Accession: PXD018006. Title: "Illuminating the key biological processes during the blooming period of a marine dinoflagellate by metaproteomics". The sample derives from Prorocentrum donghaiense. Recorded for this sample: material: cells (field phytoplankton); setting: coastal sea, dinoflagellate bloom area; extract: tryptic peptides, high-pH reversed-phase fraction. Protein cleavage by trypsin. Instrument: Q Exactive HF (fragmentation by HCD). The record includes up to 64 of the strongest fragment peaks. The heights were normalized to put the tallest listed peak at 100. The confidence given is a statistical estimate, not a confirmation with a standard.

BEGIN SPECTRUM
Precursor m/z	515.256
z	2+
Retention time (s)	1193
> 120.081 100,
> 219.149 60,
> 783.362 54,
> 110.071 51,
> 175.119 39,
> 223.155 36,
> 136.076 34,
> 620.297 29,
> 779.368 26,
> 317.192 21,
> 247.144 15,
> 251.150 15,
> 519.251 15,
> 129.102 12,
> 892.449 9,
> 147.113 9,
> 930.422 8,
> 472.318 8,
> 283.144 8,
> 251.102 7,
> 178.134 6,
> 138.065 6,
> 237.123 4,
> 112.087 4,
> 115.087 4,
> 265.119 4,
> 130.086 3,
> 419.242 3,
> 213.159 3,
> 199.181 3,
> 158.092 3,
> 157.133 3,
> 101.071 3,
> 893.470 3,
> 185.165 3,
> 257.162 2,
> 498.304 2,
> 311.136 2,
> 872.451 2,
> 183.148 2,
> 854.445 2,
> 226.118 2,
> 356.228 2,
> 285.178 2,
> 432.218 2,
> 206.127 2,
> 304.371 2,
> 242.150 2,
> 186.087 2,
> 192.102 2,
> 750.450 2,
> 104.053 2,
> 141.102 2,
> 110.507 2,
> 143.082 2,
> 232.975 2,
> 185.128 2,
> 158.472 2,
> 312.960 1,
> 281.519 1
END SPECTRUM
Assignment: VFYTSDAAR
Assignment confidence: good
Not ruled out: nothing close
Chemical formula: C46H68N12O15; Theoretical neutral mass: 1028.4927 Da; Share of listed intensity explained: 62%; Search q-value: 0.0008; Neutral mass: 1028.497 Da; Order taken from the database: none
What each peak is: imm R-NH3 112.087; internal AA-CO 115.087; imm F 120.081; imm Y 136.076; internal AA 143.082; y1-NH3 158.092; y1 175.119; a2 219.149; internal YT-CO 237.123; b2 247.144; internal YT 265.119; internal FY-CO 283.144; internal FY 311.136; y3 317.192; y4 432.218; y5 519.251; y6 620.297; y7 783.362; y8 930.422